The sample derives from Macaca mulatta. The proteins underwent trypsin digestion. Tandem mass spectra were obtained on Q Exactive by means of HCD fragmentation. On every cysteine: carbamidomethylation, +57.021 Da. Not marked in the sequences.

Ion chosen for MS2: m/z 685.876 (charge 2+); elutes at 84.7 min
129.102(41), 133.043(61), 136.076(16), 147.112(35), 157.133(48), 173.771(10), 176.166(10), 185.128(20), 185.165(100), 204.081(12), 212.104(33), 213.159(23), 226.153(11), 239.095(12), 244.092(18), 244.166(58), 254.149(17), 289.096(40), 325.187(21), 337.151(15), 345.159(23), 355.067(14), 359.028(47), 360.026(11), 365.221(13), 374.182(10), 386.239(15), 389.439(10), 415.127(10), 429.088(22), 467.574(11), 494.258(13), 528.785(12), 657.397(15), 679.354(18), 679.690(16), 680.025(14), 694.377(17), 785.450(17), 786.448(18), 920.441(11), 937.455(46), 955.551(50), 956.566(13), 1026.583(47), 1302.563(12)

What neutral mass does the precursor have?
Result 1369.737 Da; calc: (m/z − 1.00728) × 2.

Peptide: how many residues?
It has 14 residues.

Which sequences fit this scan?
ALCAGLQATVAAPK
Reliability: confident

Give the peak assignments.
129.10 -> y1-H2O+ | 133.04 -> imm. C(cam) | 147.11 -> y1+ | 157.13 -> a2+ | 185.13 -> b2+ | 226.15 -> y2-H2O+ | 244.17 -> y2+ | 289.10 -> int CAG | 345.16 -> b3+ | 386.24 -> y4+ | 657.40 -> y7+ | 785.45 -> y8+ | 955.55 -> y10+ | 1026.58 -> y11+

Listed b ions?
b2 and b3.

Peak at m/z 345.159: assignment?
The peak at m/z 345.159 comes from b3+, that is, the first 3 residues (ALC), charge 1+.